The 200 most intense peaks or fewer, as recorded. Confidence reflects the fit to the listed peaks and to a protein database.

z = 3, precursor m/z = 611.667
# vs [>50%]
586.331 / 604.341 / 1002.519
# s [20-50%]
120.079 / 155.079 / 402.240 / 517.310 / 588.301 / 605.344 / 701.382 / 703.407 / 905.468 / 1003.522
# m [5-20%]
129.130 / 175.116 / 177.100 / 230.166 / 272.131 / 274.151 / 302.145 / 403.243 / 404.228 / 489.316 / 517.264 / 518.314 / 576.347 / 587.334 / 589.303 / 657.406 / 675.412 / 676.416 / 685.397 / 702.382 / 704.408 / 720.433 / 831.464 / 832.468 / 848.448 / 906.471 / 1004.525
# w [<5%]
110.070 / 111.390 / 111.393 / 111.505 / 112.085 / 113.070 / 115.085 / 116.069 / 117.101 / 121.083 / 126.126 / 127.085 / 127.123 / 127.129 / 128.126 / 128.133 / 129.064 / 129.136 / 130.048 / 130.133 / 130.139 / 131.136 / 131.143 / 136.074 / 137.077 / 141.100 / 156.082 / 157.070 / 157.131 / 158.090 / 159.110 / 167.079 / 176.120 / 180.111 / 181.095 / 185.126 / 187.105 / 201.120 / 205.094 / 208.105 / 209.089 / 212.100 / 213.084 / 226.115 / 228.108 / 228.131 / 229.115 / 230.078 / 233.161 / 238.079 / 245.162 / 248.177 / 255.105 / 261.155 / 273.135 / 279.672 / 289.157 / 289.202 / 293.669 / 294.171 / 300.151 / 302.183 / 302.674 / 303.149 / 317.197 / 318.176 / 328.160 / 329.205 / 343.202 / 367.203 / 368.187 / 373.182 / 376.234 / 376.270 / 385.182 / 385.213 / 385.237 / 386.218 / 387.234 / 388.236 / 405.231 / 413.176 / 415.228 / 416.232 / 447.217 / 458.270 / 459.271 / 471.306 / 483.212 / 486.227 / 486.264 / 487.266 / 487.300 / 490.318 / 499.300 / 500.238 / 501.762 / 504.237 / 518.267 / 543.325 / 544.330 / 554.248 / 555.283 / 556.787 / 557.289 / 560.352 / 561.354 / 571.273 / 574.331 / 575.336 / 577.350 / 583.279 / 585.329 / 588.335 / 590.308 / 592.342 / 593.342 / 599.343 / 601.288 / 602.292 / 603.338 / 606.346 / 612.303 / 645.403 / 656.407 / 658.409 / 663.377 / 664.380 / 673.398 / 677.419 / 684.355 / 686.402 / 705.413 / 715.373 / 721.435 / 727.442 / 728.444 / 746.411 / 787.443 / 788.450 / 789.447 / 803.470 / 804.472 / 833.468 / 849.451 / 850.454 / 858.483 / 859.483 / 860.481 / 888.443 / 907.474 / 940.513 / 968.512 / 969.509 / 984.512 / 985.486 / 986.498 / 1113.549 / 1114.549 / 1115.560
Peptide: [TMT6plex]-SSLSVQPGFLADLNR (prob. 99%)
Mods: a TMT 6/10/11-plex tag on the N-terminus | Share of listed intensity explained: 88% | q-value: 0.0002 | Source protein: Ras association (RalGDS/AF-6) and pleckstrin homology domains 1 (Raph1, F2Z3U3) | Organism: Mus musculus | Observed mass: 1831.979 Da
Annotated peaks: R-NH3 immonium (112.09) | F immonium (120.08) | F immonium isotope (121.08) | reporter (126.13) | int. PG-CO (127.09) | reporter (127.12) | reporter (127.13) | reporter (128.13) | reporter (128.13) | reporter (129.13) | reporter (129.14) | reporter (130.13) | reporter (130.14) | reporter (131.14) | reporter (131.14) | int. PG (155.08) | int. PG isotope (156.08) | int. LA-CO (157.13) | y(1)-NH3 (158.09) | int. SV-CO (159.11) | y(1) (175.12) | y(1) isotope (176.12) | int. GF-CO (177.10) | int. LA (185.13) | int. SV (187.11) | int. SL (201.12) | int. GF (205.09) | int. QP (226.12) | int. VQ (228.13) | int. DL (229.12) | tag ion (230.17) | int. FL-CO (233.16) | int. FL (261.16) | y(2)-NH3 (272.13) | y(2)-NH3 isotope (273.14) | y(2) (289.16) | a(1) (289.20) | int. LAD (300.15) | int. PGF (302.15) | int. PGF isotope (303.15) | b(1) (317.20) | int. GFL (318.18) | a(2) (376.23) | y(3)-NH3 (385.21) | y(3) (402.24) | y(3) isotope (403.24) | b(2) (404.23) | b(2) isotope (405.23) | int. PGFL (415.23) | int. PGFL isotope (416.23) | int. FLAD (447.22) | int. PGFLA (486.26) | int. PGFLA isotope (487.27) | a(3) (489.32) | a(3) isotope (490.32) | b(3)-H2O (499.30) | y(4)-NH3 (500.24) | y(9)²⁺ (501.76) | y(4) (517.26) | b(3) (517.31) | y(4) isotope (518.27) | b(3) isotope (518.31) | y(10)-H2O²⁺ (556.79) | y(10)-H2O²⁺ isotope (557.29) | y(5)-NH3 (571.27) | a(4) (576.35) | a(4) isotope (577.35) | b(4)-H2O (586.33) | b(4)-H2O isotope (587.33) | y(5) (588.30) | b(4)-H2O 2nd isotope (588.34) | y(5) isotope (589.30) | y(5) 2nd isotope (590.31) | int. PGFLAD (601.29) | int. PGFLAD isotope (602.29) | b(4) (604.34) | b(4) isotope (605.34) | b(4) 2nd isotope (606.35) | a(5) (675.41) | a(5) isotope (676.42) | a(5) 2nd isotope (677.42) | y(6)-NH3 (684.36) | b(5)-H2O (685.40) | b(5)-H2O isotope (686.40) | y(6) (701.38) | y(6) isotope (702.38) | b(5) (703.41) | b(5) isotope (704.41) | b(5) 2nd isotope (705.41) | a(6) (803.47) | a(6) isotope (804.47) | b(6) (831.46) | b(6) isotope (832.47) | b(6) 2nd isotope (833.47) | y(7) (848.45) | y(7) isotope (849.45) | y(7) 2nd isotope (850.45) | y(8)-NH3 (888.44) | y(8) (905.47) | y(8) isotope (906.47) | y(8) 2nd isotope (907.47) | b(8)-NH3 (968.51) | b(8)-NH3 isotope (969.51) | y(9)-H2O (984.51) | y(9)-NH3 (985.49) | y(9)-NH3 isotope (986.50) | y(9) (1002.52) | y(9) isotope (1003.52) | y(9) 2nd isotope (1004.53) | y(10)-NH3 (1113.55) | y(10)-NH3 isotope (1114.55) | y(10)-NH3 2nd isotope (1115.56)

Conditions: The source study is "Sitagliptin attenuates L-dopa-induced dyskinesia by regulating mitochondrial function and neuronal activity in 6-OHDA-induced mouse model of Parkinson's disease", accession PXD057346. Species sampled: Mus musculus. The sample: run type: fraction series; material: striatum; mixed conditions: vehicle + L-dopa and sitagliptin + L-dopa; fraction: fraction 09. Enzyme used for proteolysis: trypsin. The mass spectrometer used was Orbitrap Exploris 240, with HCD as the fragmentation method.